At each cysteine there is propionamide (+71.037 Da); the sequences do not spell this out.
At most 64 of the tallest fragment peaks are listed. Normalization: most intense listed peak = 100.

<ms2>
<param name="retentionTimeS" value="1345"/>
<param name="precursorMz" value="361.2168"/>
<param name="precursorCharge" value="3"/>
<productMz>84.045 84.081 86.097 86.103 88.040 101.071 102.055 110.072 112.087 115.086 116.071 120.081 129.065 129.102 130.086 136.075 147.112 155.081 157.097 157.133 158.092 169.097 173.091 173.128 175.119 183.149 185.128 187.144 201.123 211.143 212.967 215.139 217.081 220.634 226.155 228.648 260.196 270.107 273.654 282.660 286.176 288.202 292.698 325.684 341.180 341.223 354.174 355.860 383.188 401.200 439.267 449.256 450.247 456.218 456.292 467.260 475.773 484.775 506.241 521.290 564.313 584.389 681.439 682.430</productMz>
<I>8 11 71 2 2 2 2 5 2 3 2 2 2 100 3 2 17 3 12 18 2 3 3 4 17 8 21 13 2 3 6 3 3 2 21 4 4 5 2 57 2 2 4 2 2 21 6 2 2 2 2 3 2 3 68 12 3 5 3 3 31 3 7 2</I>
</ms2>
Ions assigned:
m/z 175.119: y(1)
m/z 288.202: y(2)
m/z 456.292: y(4)
m/z 228.648: y(4) 2+
m/z 584.389: y(5)
m/z 292.698: y(5) 2+
m/z 681.439: y(6)
m/z 341.223: y(6) 2+
m/z 449.256: y(8) 2+
m/z 484.775: y(9) 2+
m/z 185.128: b(2)
m/z 286.176: b(3)
m/z 401.200: b(4)
m/z 158.092: y(1)-NH3
m/z 439.267: y(4)-NH3
m/z 475.773: y(9)-H2O 2+
m/z 383.188: b(4)-H2O
m/z 157.133: a(2)
m/z 341.180: internal-DPK
m/z 84.081: K-NH3 immonium
m/z 86.097: L/I immonium
m/z 88.040: D immonium
m/z 112.087: R-NH3 immonium
Peptide: LATDPKPAIR (confident)
PTMs: none | Molecular formula: C48H84N14O14 | Precursor mass error: -0.5 ppm | Matched intensity: 43% | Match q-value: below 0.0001 | Protein match: Nondiscriminating glutamyl-tRNA synthetase EARS2, mitochondrial (EARS2, G3N260) | Location: 183-192 | Species: Bos taurus | Precursor neutral mass: 1080.629 Da

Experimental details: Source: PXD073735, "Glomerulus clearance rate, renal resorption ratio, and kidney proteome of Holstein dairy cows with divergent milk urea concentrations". The sample comes from Bos taurus. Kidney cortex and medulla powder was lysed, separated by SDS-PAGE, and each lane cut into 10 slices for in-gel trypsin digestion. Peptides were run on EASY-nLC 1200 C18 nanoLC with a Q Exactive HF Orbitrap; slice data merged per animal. Sample details: strain: German Holstein; material: kidney cortex and medulla; medium: total mixed ration, 15% crude protein. Enzyme used for proteolysis: trypsin. The peptides were measured on Q Exactive HF.